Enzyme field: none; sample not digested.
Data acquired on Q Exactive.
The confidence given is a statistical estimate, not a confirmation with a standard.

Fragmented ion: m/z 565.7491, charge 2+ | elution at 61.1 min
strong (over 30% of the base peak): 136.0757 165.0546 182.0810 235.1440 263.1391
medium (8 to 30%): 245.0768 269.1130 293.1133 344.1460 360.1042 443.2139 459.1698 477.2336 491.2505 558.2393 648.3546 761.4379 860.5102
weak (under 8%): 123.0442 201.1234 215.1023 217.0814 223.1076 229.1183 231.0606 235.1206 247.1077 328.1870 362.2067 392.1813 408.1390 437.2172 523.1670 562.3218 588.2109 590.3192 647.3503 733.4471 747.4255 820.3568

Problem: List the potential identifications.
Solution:
- YVVDLDDEY, probability 0.99

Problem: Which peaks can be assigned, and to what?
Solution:
| m/z | ion |
|---|---|
| 182.0810 | y1 |
| 136.0757 | Imm-Y |
| 235.1440 | a2 |
| 263.1391 | b2 |
| 293.1133 | y2-H2O |
| 477.2336 | b4 |
| 344.1460 | internal DLD |
| 245.0768 | internal DE |
| 459.1698 | internal DLDD |
| 360.1042 | internal DDE |
| 443.2139 | internal VDLD |
| 229.1183 | internal DL |
| 201.1234 | internal DL-CO |
| 523.1670 | y4-H2O |
| 215.1023 | internal VD |
| 362.2067 | b3 |
| 408.1390 | y3-H2O |
| 328.1870 | internal VDL |
| 231.0606 | internal DD |
| 590.3192 | b5 |
| 217.0814 | internal DE-CO |
| 562.3218 | a5 |

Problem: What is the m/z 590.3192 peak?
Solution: Ion b5 is the peak at m/z 590.3192: the first 5 residues (YVVDL), charge 1+.

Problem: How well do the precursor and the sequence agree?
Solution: That is an error of +1.9 ppm, since the calculated m/z is 565.7480.

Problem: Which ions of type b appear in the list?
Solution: b2, b3, b4 and b5.

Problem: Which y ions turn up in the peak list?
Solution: y1.